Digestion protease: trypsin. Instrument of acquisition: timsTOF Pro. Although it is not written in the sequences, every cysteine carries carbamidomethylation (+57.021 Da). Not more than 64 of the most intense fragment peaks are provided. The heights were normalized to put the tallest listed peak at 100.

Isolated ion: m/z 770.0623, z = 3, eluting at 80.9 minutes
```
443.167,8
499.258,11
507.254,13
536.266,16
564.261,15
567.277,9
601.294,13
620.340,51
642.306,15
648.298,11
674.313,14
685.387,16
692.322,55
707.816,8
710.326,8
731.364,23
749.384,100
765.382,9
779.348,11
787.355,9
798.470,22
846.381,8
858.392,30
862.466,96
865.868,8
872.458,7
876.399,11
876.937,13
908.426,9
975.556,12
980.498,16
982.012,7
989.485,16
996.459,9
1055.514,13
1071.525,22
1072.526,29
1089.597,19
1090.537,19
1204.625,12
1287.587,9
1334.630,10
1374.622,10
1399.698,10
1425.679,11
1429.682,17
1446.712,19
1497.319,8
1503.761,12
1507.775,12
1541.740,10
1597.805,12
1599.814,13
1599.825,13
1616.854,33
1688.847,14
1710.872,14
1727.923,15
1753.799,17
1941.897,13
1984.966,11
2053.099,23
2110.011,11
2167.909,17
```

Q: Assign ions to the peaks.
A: 507.25 y4, 536.27 a5, 564.26 b5, 620.34 y5, 642.31 internal PSLTEN, 674.31 b6-H2O, 685.39 y6-CH4SO, 692.32 b6, 731.36 y6-H2O, 749.38 y6, 798.47 y7-CH4SO, 858.39 b8-H2O, 862.47 y7, 876.40 b8, 975.56 y8, 989.49 b9, 1072.53 b10-H2O, 1089.60 y9, 1090.54 b10, 1429.68 b13-NH3, 1446.71 b13, 1599.83 y14-NH3, 1616.85 y14, 1688.85 b15, 1727.92 y15-NH3

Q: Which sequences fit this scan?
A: YLTGEQPSLTENLLELM[Oxidation]VNK, firm

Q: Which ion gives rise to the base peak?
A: m/z 749.384 = y6; the last 6 residues (ELMVNK), charge 1+.